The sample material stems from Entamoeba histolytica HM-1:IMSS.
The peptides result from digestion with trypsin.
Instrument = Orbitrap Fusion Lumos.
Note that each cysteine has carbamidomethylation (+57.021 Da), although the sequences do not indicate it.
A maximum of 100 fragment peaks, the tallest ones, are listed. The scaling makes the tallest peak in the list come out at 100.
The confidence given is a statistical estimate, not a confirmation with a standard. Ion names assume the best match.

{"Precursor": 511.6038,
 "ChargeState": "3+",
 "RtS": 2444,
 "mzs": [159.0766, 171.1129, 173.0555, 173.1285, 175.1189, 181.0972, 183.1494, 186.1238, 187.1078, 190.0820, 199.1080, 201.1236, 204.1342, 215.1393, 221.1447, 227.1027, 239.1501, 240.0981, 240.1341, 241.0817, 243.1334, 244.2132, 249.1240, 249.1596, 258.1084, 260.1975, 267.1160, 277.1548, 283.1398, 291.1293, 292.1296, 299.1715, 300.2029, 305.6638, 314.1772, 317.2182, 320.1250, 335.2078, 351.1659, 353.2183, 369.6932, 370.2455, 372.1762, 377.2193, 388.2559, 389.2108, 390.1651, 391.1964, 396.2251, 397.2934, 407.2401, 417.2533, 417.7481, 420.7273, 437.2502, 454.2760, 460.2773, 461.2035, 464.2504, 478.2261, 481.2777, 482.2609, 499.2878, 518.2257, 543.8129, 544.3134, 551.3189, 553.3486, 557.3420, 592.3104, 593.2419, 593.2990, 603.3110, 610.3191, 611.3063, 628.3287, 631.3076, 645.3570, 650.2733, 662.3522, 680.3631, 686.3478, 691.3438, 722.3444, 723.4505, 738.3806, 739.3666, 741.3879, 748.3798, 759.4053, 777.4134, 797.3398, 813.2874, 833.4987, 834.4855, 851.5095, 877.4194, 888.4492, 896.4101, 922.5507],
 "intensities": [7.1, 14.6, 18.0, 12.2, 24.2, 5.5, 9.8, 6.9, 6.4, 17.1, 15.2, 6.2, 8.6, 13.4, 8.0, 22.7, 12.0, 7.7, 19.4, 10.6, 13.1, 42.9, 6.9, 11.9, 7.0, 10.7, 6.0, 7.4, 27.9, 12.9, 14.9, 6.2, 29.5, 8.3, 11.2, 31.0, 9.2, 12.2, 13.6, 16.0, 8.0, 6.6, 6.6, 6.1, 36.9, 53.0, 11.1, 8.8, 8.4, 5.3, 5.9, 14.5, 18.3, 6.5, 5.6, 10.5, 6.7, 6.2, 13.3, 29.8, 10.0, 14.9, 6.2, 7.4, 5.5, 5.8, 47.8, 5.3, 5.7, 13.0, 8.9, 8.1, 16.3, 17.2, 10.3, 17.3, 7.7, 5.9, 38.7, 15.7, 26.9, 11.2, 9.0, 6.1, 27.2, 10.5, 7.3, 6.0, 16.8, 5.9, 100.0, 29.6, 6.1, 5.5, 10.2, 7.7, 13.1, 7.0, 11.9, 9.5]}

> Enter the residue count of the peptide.
It has 13 residues.

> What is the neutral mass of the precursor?
The calculation (m/z − 1.00728) × 3 returns 1531.790 Da.

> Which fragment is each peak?
239.1501 b2-H2O; 240.1341 b2-NH3; 260.1975 y2; 292.1296 int YAG; 305.6638 b5-H2O(2+); 317.2182 y3; 353.2183 b3-NH3; 369.6932 b6-H2O(2+); 370.2455 b3; 372.1762 int LEE; 388.2559 y4; 389.2108 y7(2+); 390.1651 int PEY; 461.2035 int PEYA; 481.2777 b4-H2O; 482.2609 b4-NH3; 499.2878 b4; 518.2257 int QPEY; 551.3189 y5; 610.3191 b5-H2O; 611.3063 b5-NH3; 628.3287 b5; 631.3076 int PEYAGL; 662.3522 y6-H2O; 680.3631 y6; 738.3806 b6-H2O; 739.3666 b6-NH3; 759.4053 y7-H2O; 777.4134 y7; 888.4492 y8-NH3

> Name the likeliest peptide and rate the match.
QKLEEQPEYAGLK
Reliability: near certain, 99%
Competing matches: n/a
Further peaks fit a co-eluting peptide: VAQGLVHLGK [z=2] - 171.1129 b2; 204.1342 y2; 299.1715 b3; 454.2760 y4; 553.3486 y5; 723.4505 y7; 851.5095 y8; 922.5507 y9